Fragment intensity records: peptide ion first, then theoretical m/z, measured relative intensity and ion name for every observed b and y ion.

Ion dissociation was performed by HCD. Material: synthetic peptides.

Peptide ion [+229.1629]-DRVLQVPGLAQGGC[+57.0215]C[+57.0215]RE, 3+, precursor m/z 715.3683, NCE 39
-----
148.060,90 <y1>
251.153,250 <b2(2+)>
300.687,60 <b3(2+)>
304.162,80 <y2>
345.197,310 <b1>
357.229,140 <b4(2+)>
421.258,999 <b5(2+)>
464.192,80 <y3>
470.793,300 <b6(2+)>
501.298,50 <b2>
519.319,180 <b7(2+)>
547.830,539 <b8(2+)>
600.367,50 <b3>
602.763,120 <y11(2+)>
604.372,310 <b9(2+)>
624.223,50 <y4>
639.890,170 <b10(2+)>
681.244,80 <y5>
703.919,70 <b11(2+)>
713.451,130 <b4>
732.430,60 <b12(2+)>
738.266,500 <y6>
841.509,340 <b5>
866.324,290 <y7>
937.361,380 <y8>
940.578,170 <b6>
1050.446,80 <y9>
1094.652,130 <b8>
1107.467,200 <y10>
1204.520,490 <y11>
-----

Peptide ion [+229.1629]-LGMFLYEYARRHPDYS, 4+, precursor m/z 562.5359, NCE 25
-----
106.050,20 <y1>
269.113,20 <y2>
400.276,100 <b2>
486.225,110 <y11(3+)>
523.920,50 <y12(3+)>
531.316,330 <b3>
572.943,40 <y13(3+)>
582.781,60 <y9(2+)>
589.650,40 <b12(3+)>
647.302,220 <y10(2+)>
660.344,110 <b14(3+)>
678.385,390 <b4>
714.698,60 <b15(3+)>
728.834,999 <y11(2+)>
785.376,320 <y12(2+)>
791.469,120 <b5>
858.910,70 <y13(2+)>
-----

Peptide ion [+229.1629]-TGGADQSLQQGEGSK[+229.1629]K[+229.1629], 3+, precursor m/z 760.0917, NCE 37
-----
331.218,230 <b1>
376.276,410 <y1>
388.239,160 <b2>
410.786,80 <y3(2+)>
439.297,609 <y4(2+)>
445.261,110 <b3>
503.818,120 <y5(2+)>
516.298,220 <b4>
532.329,300 <y6(2+)>
596.359,230 <y7(2+)>
631.325,999 <b5>
660.388,250 <y8(2+)>
759.383,430 <b6>
824.475,370 <y11(2+)>
846.415,519 <b7>
877.587,400 <y4>
952.000,100 <b15(2+)>
959.500,370 <b8>
974.529,270 <y15(2+)>
1063.651,519 <y6>
1087.558,240 <b9>
1191.710,230 <y7>
1319.768,130 <y8>
-----

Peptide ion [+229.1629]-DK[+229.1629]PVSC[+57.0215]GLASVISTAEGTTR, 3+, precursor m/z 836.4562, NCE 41
-----
175.119,310 <y1>
276.167,90 <y2>
345.197,480 <b1>
351.731,190 <b2(2+)>
434.236,470 <y4>
449.792,210 <b4(2+)>
493.308,160 <b5(2+)>
563.278,70 <y5>
573.323,260 <b6(2+)>
601.834,999 <b7(2+)>
634.315,90 <y6>
658.376,490 <b8(2+)>
693.894,300 <b9(2+)>
702.455,150 <b2>
735.363,140 <y7>
737.410,170 <b10(2+)>
799.508,40 <b3>
822.395,430 <y8>
898.576,70 <b4>
935.479,270 <y9>
985.608,30 <b5>
1034.548,80 <y10>
1121.580,180 <y11>
1192.617,130 <y12>
1202.660,50 <b7>
-----

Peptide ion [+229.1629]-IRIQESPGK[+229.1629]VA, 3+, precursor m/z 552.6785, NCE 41
-----
189.123,40 <y2>
250.181,160 <b2(2+)>
306.723,20 <b3(2+)>
343.254,110 <b1>
350.731,190 <y5(2+)>
370.753,80 <b4(2+)>
394.247,20 <y6(2+)>
435.274,220 <b5(2+)>
478.790,190 <b6(2+)>
499.355,60 <b2>
527.316,50 <b7(2+)>
546.381,140 <y3>
555.827,110 <b8(2+)>
603.403,440 <y4>
612.439,210 <b3>
657.391,280 <y10(2+)>
700.456,999 <y5>
734.456,30 <b9(2+)>
740.498,70 <b4>
787.488,290 <y6>
869.541,210 <b5>
916.530,90 <y7>
956.573,190 <b6>
1044.589,40 <y8>
1110.647,220 <b8>
1157.673,40 <y9>
-----

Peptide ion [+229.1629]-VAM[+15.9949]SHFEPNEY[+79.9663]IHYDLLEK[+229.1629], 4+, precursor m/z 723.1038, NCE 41
-----
329.239,260 <b1>
376.276,999 <y1>
386.205,490 <b5(2+)>
400.276,320 <b2>
459.739,90 <b6(2+)>
505.318,789 <y2>
524.260,270 <b7(2+)>
547.311,350 <b3>
573.821,130 <y7(2+)>
618.402,509 <y3>
629.808,120 <b9(2+)>
634.343,370 <b4>
694.329,180 <b10(2+)>
731.486,440 <y4>
751.878,50 <y9(2+)>
771.402,140 <b5>
815.844,100 <b11(2+)>
846.513,559 <y5>
921.947,70 <y12(2+)>
1009.577,420 <y6>
1047.513,110 <b7>
1146.636,260 <y7>
1259.720,50 <y8>
-----

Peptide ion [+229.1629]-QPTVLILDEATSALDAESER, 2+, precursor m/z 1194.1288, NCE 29
-----
175.119,160 <y1>
358.229,999 <b1>
391.194,130 <y3>
455.282,30 <b2>
520.236,30 <y4>
556.329,110 <b3>
591.273,500 <y5>
655.398,250 <b4>
768.482,290 <b5>
819.384,30 <y7>
881.566,260 <b6>
890.421,60 <y8>
977.453,30 <y9>
994.650,110 <b7>
1015.518,50 <y19(2+)>
1078.501,90 <y10>
1109.677,270 <b8>
1149.538,140 <y11>
1238.719,70 <b9>
1278.581,330 <y12>
1309.756,50 <b10>
1393.608,150 <y13>
1410.804,40 <b11>
1506.692,260 <y14>
1619.776,150 <y15>
1732.860,130 <y16>
1796.984,100 <b15>
1831.928,50 <y17>
-----

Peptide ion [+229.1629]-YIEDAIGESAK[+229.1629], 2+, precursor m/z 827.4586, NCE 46
-----
376.276,270 <y1>
393.234,999 <b1>
447.313,120 <y2>
506.318,240 <b2>
534.345,150 <y3>
635.360,180 <b3>
663.387,30 <y4>
720.409,120 <y5>
750.387,879 <b4>
821.424,170 <b5>
833.493,30 <y6>
904.530,30 <y7>
934.508,30 <b6>
991.530,30 <b7>
1120.572,10 <b8>
-----

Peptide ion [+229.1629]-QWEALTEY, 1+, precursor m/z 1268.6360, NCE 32
-----
358.229,519 <b1>
544.308,280 <b2>
673.351,949 <b3>
744.388,999 <b4>
857.472,649 <b5>
958.520,290 <b6>
1087.562,260 <b7>
-----

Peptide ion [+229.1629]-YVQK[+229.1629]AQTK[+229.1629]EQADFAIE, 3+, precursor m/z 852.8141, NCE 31
-----
148.060,428 <y1>
261.145,999 <y2>
393.234,571 <b1>
489.313,428 <b4(2+)>
492.302,285 <b2>
524.831,428 <b5(2+)>
588.861,571 <b6(2+)>
620.361,143 <b3>
639.385,285 <b7(2+)>
818.013,285 <b8(2+)>
882.535,285 <b9(2+)>
946.564,285 <b10(2+)>
982.083,143 <b11(2+)>
1039.596,571 <b12(2+)>
1082.604,143 <y15(2+)>
1113.130,428 <b13(2+)>
1148.649,856 <b14(2+)>
-----

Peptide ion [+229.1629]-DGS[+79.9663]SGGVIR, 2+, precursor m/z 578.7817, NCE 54
-----
175.119,999 <y1>
288.203,100 <y2>
345.197,440 <b1>
387.271,20 <y3>
402.219,130 <b2>
444.293,30 <y4>
501.314,60 <y5>
-----

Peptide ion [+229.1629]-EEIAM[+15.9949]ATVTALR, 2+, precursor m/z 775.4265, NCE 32
-----
175.119,833 <y1>
288.203,55 <y2>
359.213,500 <b1>
488.255,999 <b2>
559.356,222 <y5>
601.339,555 <b3>
660.404,111 <y6>
672.377,555 <b4>
731.441,333 <y7>
819.412,111 <b5>
890.449,111 <b6>
949.514,111 <y9>
991.497,55 <b7>
1062.598,55 <y10>
1090.565,55 <b8>
1191.613,111 <b9>
1375.734,55 <b11>
-----

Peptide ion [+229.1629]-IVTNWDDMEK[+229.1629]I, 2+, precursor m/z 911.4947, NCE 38
-----
343.254,999 <b1>
442.323,470 <b2>
489.360,320 <y2>
543.370,170 <b3>
618.402,90 <y3>
657.413,170 <b4>
749.443,280 <y4>
843.493,110 <b5>
864.470,140 <y5>
958.520,130 <b6>
979.497,100 <y6>
1073.547,260 <b7>
1333.630,80 <b9>
1380.667,130 <y9>
1479.735,70 <y10>
-----

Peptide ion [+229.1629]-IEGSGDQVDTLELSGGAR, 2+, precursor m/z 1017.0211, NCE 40
-----
175.119,470 <y1>
246.156,70 <y2>
303.178,60 <y3>
343.254,589 <b1>
360.199,140 <y4>
447.231,140 <y5>
472.297,460 <b2>
529.318,140 <b3>
560.315,470 <y6>
616.350,160 <b4>
673.372,80 <b5>
689.358,110 <y7>
788.399,639 <b6>
802.442,130 <y8>
903.489,999 <y9>
916.457,460 <b7>
1015.526,150 <b8>
1018.516,140 <y10>
1117.585,80 <y11>
1130.553,450 <b9>
1231.600,140 <b10>
1245.643,350 <y12>
1344.684,70 <b11>
1360.670,110 <y13>
1417.692,70 <y14>
1473.727,40 <b12>
1561.745,170 <y16>
1690.788,110 <y17>
1858.923,60 <b17>
-----